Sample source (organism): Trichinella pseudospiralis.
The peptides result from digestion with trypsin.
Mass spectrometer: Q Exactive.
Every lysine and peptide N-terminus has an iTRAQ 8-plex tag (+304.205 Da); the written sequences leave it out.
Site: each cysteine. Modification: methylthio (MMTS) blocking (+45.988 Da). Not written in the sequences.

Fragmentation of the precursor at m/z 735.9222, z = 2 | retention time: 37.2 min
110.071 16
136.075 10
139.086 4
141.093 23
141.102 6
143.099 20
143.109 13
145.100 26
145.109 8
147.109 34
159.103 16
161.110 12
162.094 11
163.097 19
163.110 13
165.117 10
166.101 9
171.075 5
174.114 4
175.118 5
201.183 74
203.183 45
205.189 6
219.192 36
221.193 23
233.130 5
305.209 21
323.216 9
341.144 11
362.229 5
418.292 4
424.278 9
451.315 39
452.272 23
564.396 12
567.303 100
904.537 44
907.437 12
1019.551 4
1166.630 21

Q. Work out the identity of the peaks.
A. intact tag (305.209), internal PNE (341.144), a1 (424.278), y1 (451.315), b1 (452.272), y2 (564.396), b2 (567.303), y5 (904.537), b5 (907.437), y6 (1019.551)

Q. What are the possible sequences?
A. FDPNEIK (confidence 0.90)